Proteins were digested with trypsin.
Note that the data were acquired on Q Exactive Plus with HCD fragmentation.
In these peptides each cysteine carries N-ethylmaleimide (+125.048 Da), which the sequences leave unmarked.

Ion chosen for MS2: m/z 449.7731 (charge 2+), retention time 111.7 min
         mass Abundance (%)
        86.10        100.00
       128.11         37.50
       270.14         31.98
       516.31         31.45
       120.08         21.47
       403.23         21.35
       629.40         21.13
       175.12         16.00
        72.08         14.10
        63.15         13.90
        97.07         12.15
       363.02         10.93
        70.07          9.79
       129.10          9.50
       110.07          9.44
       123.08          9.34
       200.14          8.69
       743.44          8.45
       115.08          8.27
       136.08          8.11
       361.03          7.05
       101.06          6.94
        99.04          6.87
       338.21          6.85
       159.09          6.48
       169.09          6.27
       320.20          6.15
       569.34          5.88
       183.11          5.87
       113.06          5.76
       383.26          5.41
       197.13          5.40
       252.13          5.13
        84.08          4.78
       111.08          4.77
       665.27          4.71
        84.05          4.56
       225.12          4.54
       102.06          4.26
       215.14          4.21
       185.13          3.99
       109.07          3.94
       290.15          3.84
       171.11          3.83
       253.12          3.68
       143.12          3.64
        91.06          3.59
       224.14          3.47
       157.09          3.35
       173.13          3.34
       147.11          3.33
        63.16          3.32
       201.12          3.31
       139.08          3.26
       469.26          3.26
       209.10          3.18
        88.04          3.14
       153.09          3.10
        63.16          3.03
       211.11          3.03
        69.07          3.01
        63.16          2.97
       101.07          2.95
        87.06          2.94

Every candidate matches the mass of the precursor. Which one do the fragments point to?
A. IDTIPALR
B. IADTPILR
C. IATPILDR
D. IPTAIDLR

C fits best. For the b and y ions, the match counts are 1 for A, 2 for B, 5 for C and 3 for D.

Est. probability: 0.95
Peak annotations: [(70.07, "immonium P"), (86.10, "immonium L/I"), (88.04, "immonium D"), (175.12, "y1"), (185.13, "b2"), (252.13, "internal ATP-H2O"), (270.14, "internal ATP"), (290.15, "y2"), (403.23, "y3"), (516.31, "y4")]